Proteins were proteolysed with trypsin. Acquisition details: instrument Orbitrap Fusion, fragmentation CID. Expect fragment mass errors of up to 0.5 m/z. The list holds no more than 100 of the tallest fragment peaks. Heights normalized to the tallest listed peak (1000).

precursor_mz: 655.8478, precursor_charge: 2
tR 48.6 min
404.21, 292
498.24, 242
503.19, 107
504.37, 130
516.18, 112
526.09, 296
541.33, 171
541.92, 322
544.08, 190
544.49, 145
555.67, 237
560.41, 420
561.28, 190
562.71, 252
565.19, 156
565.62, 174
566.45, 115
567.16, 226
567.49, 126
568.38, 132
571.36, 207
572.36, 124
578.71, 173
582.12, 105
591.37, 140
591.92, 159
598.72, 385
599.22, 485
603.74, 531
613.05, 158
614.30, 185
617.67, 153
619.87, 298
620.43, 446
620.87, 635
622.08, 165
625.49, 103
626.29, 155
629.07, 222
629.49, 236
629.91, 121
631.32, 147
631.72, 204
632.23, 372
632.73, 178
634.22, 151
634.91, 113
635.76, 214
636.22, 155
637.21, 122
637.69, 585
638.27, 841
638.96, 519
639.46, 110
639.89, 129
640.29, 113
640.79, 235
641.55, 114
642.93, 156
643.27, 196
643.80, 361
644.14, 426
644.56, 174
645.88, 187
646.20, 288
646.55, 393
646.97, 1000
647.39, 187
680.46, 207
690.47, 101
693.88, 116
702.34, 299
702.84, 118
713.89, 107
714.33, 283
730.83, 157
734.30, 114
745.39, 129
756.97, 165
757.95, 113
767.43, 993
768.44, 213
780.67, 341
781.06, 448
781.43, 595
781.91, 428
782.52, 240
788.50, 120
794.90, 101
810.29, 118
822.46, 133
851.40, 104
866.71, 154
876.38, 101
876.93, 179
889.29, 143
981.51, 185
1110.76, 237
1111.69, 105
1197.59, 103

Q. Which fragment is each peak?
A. 404.21: y4, 567.16: y5 +Y, 680.46: y6 +L, 767.43: y7 +S, 981.51: y9 +DV, 1110.76: y10 +E, 1197.59: y11 +S, 599.22: y11^2, 544.08: b5, 631.32: b6 +S, 516.18: a5, 646.97: precursor-H2O^2, 768.44: y7 isotope, 1111.69: y10 isotope

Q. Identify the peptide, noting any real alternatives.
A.
1) LSEDVSLYSVAK (99%)

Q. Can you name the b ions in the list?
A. b5 and b6.

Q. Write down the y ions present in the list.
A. y4, y5, y6, y7, y9, y10 and y11.

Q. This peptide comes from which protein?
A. Peroxisomal ATPase PEX6 (PEX6, Q8RY16), residues 847 to 858 (not unique: other genes encoding it, 1).

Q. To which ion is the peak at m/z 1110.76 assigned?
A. You are looking at y10 at m/z 1110.76, which corresponds to the last 10 residues (EDVSLYSVAK), charge 1+.